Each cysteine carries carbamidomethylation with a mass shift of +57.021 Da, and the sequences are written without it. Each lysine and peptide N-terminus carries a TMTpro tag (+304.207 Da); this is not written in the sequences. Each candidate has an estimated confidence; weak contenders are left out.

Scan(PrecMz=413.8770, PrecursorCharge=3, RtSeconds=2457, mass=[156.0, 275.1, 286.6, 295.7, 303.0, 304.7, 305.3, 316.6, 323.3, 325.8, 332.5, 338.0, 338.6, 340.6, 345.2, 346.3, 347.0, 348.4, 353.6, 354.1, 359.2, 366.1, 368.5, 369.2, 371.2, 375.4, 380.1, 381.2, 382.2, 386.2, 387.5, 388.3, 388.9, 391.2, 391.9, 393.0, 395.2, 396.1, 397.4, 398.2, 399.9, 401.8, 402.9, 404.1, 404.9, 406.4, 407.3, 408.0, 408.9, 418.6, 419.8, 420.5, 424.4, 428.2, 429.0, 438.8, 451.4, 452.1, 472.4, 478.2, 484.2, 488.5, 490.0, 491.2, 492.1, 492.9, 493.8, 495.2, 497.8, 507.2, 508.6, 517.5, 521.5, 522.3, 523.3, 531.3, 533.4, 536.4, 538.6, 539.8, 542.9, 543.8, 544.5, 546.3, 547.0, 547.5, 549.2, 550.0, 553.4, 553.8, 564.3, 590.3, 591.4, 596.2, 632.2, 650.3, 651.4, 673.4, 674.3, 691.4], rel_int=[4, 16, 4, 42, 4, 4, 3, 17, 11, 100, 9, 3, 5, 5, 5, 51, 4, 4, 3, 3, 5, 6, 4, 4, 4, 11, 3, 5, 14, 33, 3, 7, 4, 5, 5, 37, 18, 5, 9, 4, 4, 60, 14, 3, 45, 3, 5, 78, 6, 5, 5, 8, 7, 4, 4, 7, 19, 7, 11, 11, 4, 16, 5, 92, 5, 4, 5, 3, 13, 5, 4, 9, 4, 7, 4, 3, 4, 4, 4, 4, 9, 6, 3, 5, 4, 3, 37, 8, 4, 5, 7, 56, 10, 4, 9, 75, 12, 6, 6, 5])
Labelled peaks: y3 +TEH (386.2), y4 +Y (549.2), y4++ (275.1), y5 +T (650.3), y5++ (325.8), y6++ +V (375.4), b2 +DA (491.2), b3 +V (590.3), b4 +T (691.4), b4++ (346.3), b6++ +YT (478.2), b7++ +E (542.9), y5-H2O (632.2), y5-H2O++ (316.6), p-H2O+++ (408.0), b2 13C (492.1), y4 13C (550.0), b3 13C (591.4), y5 13C (651.4)
Best hit: DAVTYTEH [confident, 99%]
Molecular formula: C48[13C]7H83N11[15N]2O19 | Mass error: -1.0 ppm | Intensity explained: 50% | Bond coverage: 6 of 7 | Specificity: one end was not made by the enzyme | Order not shown by the fragments: D1-A2

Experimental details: Sample from Mus musculus. Recorded for this sample: material: retina; mixed conditions: nine mouse strains at 4, 12 and 18 months, both sexes, plus pooled carrier channel. For digestion, trypsin was used. These are CID spectra acquired on Orbitrap Eclipse. Low-resolution MS/MS; allow 0.5 m/z on fragment masses.